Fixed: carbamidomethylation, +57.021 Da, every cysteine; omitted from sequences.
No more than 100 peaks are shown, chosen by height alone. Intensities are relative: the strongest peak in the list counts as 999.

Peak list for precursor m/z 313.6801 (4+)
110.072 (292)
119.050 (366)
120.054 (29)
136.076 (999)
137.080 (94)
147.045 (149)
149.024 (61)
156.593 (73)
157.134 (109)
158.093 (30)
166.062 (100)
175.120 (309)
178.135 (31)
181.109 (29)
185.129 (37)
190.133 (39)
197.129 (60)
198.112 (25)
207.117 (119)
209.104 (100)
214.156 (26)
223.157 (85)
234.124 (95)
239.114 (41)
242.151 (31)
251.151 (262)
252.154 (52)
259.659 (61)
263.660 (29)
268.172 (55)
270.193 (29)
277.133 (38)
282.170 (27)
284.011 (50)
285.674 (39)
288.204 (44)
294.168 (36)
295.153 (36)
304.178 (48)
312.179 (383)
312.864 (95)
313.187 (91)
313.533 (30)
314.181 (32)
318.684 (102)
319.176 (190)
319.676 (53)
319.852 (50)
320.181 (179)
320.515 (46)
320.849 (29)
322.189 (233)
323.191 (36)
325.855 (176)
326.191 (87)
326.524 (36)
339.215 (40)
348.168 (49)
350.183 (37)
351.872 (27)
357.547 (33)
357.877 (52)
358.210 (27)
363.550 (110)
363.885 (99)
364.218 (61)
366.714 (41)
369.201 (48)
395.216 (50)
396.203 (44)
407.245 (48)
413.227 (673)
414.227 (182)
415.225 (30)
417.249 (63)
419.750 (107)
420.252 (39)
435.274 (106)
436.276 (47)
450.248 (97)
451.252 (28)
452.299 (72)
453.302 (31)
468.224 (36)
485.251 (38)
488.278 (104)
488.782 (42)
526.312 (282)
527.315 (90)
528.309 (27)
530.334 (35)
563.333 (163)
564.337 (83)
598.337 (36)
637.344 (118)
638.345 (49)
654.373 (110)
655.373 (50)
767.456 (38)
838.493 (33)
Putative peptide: YLHALQITHR [very high]
Modifications: none; Monoisotopic mass: 1250.6884 Da; Explained intensity: 68%; Protein: Serine/threonine-protein kinase H2 (PSKH2, Q96QS6); Position in protein: 173-182; Order not fixed by the main ion series: none
Marked peaks:
Y immonium: 136.076
y(3): 413.227
y(1): 175.120
H immonium: 110.072
y(4): 526.312
internal-LH: 251.151
internal-LHA: 322.189
y(5)-17^2+: 319.176
y(3) iso1: 414.227
y(8)^3+: 325.855
y(3)^2+: 207.117
y(5)-17: 637.344
y(5): 654.373
y(9)^3+: 363.550
internal-AL-28: 157.134
y(7)^2+: 419.750
internal-LHAL: 435.274
y(8)^2+: 488.278
y(5)-18^2+: 318.684
internal-HA: 209.104
y(9)^3+ iso1: 363.885
internal-HALQ: 450.248
b(4)-18^2+: 234.124
Y immonium iso1: 137.080
internal-ALQ: 313.187
y(4) iso1: 527.315
y(8)^3+ iso1: 326.191
internal-LH-28: 223.157
y(2)^2+: 156.593
y(9)^3+ iso2: 364.218
y(5)-17^2+ iso1: 319.676
internal-LH iso1: 252.154
y(3)-18: 395.216
y(5) iso1: 655.373
y(5)-17 iso1: 638.345
internal-LHAL iso1: 436.276
b(3)-18: 396.203
y(8)^2+ iso1: 488.782
internal-TH: 239.114
y(7)^2+ iso1: 420.252
b(4): 485.251
y(6): 767.456
internal-AL: 185.129
internal-LHA iso1: 323.191
y(2)-17: 295.153
y(2)-18: 294.168
y(8)^3+ iso2: 326.524
b(5): 598.337
y(7): 838.493
internal-LQ: 242.151
y(1)-17: 158.093
internal-HA-28: 181.109
y(4)^2+: 263.660
internal-HALQ iso1: 451.252
internal-LQ-28: 214.156
y(3)-18^2+: 198.112

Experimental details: Sampled organism(s): Homo sapiens. Protein cleavage by trypsin. The fragments were produced by HCD.